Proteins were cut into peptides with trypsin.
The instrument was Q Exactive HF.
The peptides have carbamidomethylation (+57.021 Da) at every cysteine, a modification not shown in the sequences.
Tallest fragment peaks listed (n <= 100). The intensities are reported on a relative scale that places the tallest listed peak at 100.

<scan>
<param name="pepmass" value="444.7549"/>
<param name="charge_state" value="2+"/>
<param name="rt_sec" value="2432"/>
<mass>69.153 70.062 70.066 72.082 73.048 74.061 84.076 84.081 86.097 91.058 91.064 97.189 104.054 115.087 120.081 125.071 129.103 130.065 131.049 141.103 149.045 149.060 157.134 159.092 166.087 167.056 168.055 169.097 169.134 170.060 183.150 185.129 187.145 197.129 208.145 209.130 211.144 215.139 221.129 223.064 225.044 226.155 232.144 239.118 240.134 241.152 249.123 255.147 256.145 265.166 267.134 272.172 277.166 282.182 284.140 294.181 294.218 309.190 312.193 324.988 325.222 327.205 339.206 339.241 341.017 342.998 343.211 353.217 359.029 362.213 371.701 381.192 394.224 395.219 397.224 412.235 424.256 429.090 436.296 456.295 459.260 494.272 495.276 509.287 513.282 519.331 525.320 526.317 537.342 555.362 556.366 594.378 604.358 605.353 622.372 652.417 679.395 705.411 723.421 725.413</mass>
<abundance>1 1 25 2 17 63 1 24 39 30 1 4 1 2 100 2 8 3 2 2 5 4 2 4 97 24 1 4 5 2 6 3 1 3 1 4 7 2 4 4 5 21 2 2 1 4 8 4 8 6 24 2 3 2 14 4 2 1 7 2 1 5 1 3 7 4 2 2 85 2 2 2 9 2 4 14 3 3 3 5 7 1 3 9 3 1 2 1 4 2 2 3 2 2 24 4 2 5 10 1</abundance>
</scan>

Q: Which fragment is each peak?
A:
70.066 → immonium P
74.061 → immonium T
84.081 → immonium K-NH3
86.097 → immonium L/I
120.081 → immonium F
159.092 → immonium W
166.087 → y1
183.150 → int(PL-CO)
187.145 → int(LT-CO)
197.129 → int(LT-H2O)
208.145 → b2-H2O
209.130 → b2-NH3
211.144 → int(PL)
215.139 → int(LT)
226.155 → b2
249.123 → y2-H2O
255.147 → b4^2
256.145 → int(PW-CO)
267.134 → y2
284.140 → int(PW)
294.181 → int(PLT-H2O)
312.193 → int(PLT)
362.213 → b6^2
381.192 → int(PWP)
394.224 → b3-H2O
397.224 → int(WPL)
412.235 → b3
459.260 → y4-H2O
509.287 → b4
594.378 → a5
604.358 → b5-H2O
622.372 → b5
705.411 → b6-H2O
723.421 → b6

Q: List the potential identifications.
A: KPWPLTF - 0.90

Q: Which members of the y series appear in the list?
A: y1 and y2.

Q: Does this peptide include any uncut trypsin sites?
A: Zero missed sites.